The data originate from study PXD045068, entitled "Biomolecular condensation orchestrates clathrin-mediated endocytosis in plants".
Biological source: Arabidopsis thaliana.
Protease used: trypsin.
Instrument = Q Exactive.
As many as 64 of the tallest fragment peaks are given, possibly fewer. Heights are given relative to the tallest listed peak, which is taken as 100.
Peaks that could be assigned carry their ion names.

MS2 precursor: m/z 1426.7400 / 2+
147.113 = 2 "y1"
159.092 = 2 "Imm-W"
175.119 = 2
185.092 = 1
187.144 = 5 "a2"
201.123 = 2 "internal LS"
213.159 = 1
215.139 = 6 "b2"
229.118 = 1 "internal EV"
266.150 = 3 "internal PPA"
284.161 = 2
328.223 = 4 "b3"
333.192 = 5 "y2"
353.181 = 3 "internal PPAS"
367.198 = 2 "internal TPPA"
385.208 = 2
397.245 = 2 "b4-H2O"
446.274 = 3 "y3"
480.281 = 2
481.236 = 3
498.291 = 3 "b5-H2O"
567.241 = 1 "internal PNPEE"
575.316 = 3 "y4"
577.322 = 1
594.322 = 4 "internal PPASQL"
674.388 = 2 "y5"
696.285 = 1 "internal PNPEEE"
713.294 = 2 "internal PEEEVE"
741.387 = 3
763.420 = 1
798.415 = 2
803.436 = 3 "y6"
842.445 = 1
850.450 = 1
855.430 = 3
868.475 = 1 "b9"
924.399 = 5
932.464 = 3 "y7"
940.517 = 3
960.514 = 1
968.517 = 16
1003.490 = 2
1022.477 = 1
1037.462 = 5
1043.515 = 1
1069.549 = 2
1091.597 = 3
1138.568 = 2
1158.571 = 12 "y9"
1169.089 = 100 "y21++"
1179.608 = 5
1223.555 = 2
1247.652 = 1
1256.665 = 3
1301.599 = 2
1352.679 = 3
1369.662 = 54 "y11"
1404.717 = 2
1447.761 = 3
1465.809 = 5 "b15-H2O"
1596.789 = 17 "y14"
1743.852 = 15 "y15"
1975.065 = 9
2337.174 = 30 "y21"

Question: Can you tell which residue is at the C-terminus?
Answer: Lysine, symbol K.

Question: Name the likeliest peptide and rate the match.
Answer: TILSTPPASQLFGGIPNPEEEVELWK
Chance of being right: 0.99
Competing matches: none

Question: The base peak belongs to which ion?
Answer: The ion at m/z 1169.089 is y21++, corresponding to the last 21 residues (PPASQLFGGIPNPEEEVELWK), charge 2+.